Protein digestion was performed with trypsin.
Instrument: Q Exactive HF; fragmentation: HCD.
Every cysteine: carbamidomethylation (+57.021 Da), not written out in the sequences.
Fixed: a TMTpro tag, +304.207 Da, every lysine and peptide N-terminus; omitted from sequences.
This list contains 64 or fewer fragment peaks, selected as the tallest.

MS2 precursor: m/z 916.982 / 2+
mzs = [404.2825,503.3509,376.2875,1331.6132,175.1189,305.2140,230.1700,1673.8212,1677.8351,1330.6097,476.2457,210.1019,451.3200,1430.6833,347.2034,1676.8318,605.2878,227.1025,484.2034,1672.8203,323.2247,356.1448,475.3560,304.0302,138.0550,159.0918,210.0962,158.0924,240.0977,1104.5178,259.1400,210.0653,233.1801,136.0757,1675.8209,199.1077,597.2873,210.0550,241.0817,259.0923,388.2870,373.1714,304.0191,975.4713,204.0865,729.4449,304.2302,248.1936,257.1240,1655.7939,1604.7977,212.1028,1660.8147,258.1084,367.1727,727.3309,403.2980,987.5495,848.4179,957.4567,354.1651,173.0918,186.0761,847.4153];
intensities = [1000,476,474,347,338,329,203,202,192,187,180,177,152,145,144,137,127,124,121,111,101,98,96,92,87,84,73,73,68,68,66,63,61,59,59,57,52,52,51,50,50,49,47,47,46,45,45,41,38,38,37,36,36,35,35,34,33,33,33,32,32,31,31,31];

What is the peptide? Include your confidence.
VVPEEQLEEEATR 0.99

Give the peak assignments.
ion	m/z
y1	175.1189
y3	347.2034
y4	476.2457
y5	605.2878
y7	847.4153
y8	975.4713
y9	1104.5178
y11	1330.6097
b1	404.2825
b2	503.3509
b4	729.4449
y1-NH3	158.0924
y2-NH3	259.1400
y8-H2O	957.4567
a1	376.2875
a2	475.3560
internal AT	173.0918
internal PE-CO	199.1077
internal PE	227.1025
internal EQ-H2O	240.0977
internal EE-H2O	241.0817
internal EQ	258.1084
internal EE	259.0923
internal PEE	356.1448
internal PEEQ	484.2034
internal PEEQL	597.2873
intact tag	305.2140
y7 M+1	848.4179

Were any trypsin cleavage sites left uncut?
No site was missed.

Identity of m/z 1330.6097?
mz=1330.6097; ion=y11; description=the last 11 residues (PEEQLEEEATR), charge 1+

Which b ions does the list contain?
b1, b2 and b4.

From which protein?
Enoyl-CoA hydratase domain-containing protein 3, mitochondrial (Echdc3, Q3MIE0), residues 223 to 235 (not unique: other genes encoding it, 1).